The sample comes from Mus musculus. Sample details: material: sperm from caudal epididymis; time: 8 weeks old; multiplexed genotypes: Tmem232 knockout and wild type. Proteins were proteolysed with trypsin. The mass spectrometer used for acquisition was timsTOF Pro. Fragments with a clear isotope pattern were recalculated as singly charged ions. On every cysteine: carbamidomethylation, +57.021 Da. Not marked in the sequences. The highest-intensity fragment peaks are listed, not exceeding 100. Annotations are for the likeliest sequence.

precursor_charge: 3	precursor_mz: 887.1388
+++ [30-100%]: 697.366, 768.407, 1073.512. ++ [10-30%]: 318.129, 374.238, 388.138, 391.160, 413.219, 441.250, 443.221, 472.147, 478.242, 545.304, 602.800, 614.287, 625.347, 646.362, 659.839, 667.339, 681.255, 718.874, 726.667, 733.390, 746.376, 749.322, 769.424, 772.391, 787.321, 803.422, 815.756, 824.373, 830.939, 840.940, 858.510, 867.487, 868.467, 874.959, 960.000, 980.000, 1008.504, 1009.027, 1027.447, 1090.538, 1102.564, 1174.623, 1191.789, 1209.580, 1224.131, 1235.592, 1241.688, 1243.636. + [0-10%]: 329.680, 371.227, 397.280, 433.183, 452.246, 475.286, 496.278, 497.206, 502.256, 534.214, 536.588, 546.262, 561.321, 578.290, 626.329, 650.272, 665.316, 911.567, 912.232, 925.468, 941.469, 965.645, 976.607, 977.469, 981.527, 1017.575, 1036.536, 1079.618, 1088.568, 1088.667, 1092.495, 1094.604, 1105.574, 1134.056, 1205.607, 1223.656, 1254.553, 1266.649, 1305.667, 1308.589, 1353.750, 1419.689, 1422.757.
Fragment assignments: {"413.219": "y3", "626.329": "y5", "697.366": "y6", "768.407": "y7", "867.487": "y8", "981.527": "y9", "1094.604": "y10", "1241.688": "y11", "1305.667": "b12", "1174.623": "b22++", "1223.656": "y11-H2O", "830.939": "b15-H2O++", "1009.027": "b19-NH3++"}
Candidates, best first:
1. LTPVAYGCKVESIFLNVAAVNTHR	highly likely
Modifications: only the fixed ones; Calculated mass: 2658.3952 Da; Precursor mass error: -0.2 ppm; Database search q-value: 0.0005; Order taken from the database: L1-S12, V20-N21, H23-R24